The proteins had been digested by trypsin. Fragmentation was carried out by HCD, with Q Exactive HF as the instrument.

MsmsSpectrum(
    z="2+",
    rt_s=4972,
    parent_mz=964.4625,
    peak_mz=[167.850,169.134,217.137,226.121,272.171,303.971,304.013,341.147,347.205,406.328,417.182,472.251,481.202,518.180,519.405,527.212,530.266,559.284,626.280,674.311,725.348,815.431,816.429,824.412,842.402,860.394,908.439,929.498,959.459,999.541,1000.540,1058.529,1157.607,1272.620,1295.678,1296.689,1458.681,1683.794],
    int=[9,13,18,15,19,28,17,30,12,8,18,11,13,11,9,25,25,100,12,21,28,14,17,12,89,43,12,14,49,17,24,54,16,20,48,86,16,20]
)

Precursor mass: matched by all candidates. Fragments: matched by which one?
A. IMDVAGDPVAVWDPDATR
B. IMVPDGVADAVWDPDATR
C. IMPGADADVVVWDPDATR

C - IMPGADADVVVWDPDATR. Count the b and y ions that match: 8 for A, 7 for B and 11 for C.

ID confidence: 99%
Assignments: 559.28 y5; 842.40 y16^2; 1058.53 y9; 959.46 y8; 860.39 y7; 341.15 int PGAD; 527.21 int PGADAD; 674.31 y6; 1272.62 y11; 1683.79 y16; 217.14 a2; 1458.68 y13; 1157.61 y10; 226.12 int PGA; 347.21 y3